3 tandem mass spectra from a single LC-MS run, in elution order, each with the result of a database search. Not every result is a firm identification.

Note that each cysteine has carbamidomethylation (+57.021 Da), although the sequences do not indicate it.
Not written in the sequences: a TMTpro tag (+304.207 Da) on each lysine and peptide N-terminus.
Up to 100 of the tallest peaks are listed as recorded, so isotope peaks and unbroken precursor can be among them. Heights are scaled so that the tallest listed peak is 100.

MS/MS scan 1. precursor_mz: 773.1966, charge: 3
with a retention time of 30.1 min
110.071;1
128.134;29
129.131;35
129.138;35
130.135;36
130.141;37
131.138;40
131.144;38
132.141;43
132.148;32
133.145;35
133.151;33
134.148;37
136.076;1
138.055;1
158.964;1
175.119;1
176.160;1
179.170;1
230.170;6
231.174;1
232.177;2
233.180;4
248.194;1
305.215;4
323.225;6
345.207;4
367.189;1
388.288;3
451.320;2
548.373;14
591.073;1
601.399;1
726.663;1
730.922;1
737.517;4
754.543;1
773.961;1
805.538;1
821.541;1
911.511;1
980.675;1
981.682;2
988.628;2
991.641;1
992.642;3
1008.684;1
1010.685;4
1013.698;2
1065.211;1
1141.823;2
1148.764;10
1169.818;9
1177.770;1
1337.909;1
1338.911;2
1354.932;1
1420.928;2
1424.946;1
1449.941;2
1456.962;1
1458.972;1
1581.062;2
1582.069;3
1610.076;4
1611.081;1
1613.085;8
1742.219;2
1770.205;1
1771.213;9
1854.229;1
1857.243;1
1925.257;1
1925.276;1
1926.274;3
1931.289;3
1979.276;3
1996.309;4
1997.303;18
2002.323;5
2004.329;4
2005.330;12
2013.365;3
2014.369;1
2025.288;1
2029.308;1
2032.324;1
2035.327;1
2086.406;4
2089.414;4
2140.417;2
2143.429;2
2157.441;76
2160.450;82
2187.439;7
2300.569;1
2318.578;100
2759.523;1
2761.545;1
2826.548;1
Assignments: none
Proposed sequence: unidentified

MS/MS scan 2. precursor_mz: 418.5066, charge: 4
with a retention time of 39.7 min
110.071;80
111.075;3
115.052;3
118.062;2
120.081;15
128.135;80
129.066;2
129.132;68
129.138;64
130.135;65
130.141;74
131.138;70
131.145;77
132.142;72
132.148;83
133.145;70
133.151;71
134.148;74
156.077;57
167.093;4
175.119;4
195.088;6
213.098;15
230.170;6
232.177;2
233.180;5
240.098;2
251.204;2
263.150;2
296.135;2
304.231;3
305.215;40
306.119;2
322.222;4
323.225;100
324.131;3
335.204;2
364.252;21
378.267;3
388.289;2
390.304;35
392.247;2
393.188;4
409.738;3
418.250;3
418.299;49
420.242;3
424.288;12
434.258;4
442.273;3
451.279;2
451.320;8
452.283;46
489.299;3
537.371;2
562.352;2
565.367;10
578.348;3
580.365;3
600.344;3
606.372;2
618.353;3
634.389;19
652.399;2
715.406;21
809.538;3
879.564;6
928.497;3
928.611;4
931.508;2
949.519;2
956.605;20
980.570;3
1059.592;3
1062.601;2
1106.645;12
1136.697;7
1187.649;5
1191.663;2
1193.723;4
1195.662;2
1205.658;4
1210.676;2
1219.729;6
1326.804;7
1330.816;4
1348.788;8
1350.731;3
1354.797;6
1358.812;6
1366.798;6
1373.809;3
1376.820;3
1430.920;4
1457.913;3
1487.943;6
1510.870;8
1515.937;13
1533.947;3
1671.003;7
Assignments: none
Proposed sequence: none found

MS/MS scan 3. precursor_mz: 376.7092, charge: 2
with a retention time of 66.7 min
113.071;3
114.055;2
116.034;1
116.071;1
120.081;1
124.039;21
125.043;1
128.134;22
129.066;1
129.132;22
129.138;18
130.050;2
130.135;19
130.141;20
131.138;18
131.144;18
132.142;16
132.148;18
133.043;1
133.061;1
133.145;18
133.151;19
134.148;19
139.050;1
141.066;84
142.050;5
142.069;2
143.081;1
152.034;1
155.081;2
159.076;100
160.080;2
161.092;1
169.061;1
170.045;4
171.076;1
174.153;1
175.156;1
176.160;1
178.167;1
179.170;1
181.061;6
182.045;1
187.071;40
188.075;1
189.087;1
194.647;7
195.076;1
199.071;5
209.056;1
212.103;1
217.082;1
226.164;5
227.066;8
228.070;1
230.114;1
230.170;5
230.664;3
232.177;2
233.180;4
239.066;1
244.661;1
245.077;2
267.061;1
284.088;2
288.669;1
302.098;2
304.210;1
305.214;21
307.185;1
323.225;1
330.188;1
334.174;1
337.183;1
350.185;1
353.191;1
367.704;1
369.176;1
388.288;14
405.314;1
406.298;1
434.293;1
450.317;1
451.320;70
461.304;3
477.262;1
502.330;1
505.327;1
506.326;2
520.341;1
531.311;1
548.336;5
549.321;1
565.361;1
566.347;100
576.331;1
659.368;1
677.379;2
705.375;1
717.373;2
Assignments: none
Proposed sequence: unidentified

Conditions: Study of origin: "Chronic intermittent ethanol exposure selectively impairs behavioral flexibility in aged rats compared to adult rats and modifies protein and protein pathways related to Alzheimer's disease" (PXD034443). The sample analysed here came from Rattus norvegicus. Experimental condition: material: hippocampus; time: aged (70 weeks old at start); tmt mix: ethanol gavage and water gavage rats; fraction: 8. The sample was digested using trypsin. Spectrometer: Q Exactive HF.